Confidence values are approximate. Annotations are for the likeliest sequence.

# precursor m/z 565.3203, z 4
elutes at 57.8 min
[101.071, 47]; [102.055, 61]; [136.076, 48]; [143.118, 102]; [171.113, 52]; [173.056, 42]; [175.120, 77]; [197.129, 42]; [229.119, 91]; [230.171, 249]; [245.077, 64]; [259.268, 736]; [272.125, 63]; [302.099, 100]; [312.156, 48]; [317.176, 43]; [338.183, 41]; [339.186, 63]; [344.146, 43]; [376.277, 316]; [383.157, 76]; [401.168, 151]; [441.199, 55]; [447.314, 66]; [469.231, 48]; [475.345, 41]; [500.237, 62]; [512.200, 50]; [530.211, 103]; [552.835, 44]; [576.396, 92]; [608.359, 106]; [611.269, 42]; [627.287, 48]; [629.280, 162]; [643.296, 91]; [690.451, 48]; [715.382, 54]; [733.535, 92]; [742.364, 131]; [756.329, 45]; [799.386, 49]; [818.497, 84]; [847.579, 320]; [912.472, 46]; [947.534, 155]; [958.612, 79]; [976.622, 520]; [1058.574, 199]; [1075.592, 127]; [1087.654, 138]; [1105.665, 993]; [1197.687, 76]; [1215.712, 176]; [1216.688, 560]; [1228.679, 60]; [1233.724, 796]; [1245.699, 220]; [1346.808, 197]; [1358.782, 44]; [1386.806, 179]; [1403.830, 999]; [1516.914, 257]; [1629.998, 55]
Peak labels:
  376.28 y1 +K[TMT6plex]
  733.54 y2 +K[TMT6plex]
  847.58 y3 +N
  976.62 y4 +E
  1105.67 y5 +E
  1233.72 y6 +Q
  1346.81 y7 +L
  1403.83 y8 +G
  1516.91 y9 +I
  1630.00 y10 +I
  272.13 b3 +VGD
  401.17 b4 +E
  500.24 b5 +V
  629.28 b6 +E
  742.36 b7 +I
  912.47 b9 +IG
  958.61 y4-H2O
  1087.65 y5-H2O
  1215.71 y6-H2O
  1216.69 y6-NH3
  608.36 y6-H2O²⁺
  1386.81 y8-NH3
  383.16 b4-H2O
  611.27 b6-H2O
  143.12 internal-IG-CO
  171.11 internal-IG
  173.06 internal-GD
  229.12 internal-EV
  245.08 internal-DE
  302.10 internal-GDE
  344.15 internal-DEV
  101.07 immonium Q
  102.06 immonium E
  230.17 whole tag
Possible identities:
- VGDEVEIIGLQEENK[TMT6plex]K[TMT6plex] - high
Modified residues: a TMT 6/10/11-plex tag on K15 and a TMT 6/10/11-plex tag on K16
Precursor mass error: -2.2 ppm
Matched intensity: 72%
Cleavages seen: 13 of 15
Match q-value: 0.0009
From protein: Elongation factor Tu (tuf, P33166)
Position in protein: 240-255
Species: Bacillus subtilis
Residues the ladder does not order: V1-D3

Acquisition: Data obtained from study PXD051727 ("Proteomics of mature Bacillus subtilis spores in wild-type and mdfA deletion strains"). The specimen is from Bacillus subtilis PY79. The proteins had been digested by trypsin. What were the spectra measured on? Orbitrap Fusion.